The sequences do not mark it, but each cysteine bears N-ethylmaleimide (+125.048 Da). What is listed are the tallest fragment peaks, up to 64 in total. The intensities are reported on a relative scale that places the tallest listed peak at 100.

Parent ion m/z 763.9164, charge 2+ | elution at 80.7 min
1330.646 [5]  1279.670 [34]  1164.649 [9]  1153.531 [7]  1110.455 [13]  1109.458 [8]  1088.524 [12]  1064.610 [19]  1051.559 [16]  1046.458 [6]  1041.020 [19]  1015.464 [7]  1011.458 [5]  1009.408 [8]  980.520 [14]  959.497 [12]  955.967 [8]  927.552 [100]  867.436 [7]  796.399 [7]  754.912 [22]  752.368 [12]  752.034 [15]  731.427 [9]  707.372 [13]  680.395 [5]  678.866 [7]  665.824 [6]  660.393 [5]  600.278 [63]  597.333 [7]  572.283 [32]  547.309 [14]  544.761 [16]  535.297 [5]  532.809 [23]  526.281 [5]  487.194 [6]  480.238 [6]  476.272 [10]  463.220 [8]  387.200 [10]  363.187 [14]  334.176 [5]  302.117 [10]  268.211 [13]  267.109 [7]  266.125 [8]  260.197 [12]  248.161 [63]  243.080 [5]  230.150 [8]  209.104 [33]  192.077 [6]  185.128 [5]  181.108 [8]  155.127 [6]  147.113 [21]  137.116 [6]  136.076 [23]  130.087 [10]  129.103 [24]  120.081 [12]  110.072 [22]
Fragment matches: H immonium (110.072), y1-H2O (129.103), y1-NH3 (130.087), Y immonium (136.076), y1 (147.113), AI internal (185.128), y2-H2O (230.150), y2 (248.161), EH internal (267.109), b3 (334.176), y3 (363.187), b4 (463.220), y4 (476.272), GYEH internal (487.194), b10++ (526.281), y10++ (532.809), y5 (547.309), a5 (572.283), y11++ (597.333), b5 (600.278), y6 (660.393), y12++ (678.866), y13++ (707.372), y7 (731.427), parent-H2O++ (754.912), b7 (796.399), b8 (867.436), y9 (927.552), b9 (980.520), b10 (1051.559), y10 (1064.610), b11 (1164.649), b12 (1279.670)
Candidate peptides:
1) LGYEHPVAIALDTK, 99%
Modified residues: none; Formula: C70H111N17O21; Calculated mass: 1525.8140 Da; Share of listed intensity explained: 67%; Bonds covered: 12 of 13; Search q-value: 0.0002; Precursor neutral mass: 1525.818 Da

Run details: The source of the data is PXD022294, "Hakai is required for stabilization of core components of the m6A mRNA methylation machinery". Sample source (organism): Drosophila melanogaster. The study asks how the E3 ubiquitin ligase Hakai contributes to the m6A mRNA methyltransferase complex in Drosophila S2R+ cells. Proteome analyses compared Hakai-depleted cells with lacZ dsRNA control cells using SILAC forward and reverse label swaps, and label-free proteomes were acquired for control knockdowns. Sample details: strain: S2R+; material: cells; silac mix: Hakai knockdown (heavy) vs lacZ control knockdown (light), forward. Proteins were proteolysed with trypsin. The instrument was Q Exactive Plus, and the fragmentation method was HCD.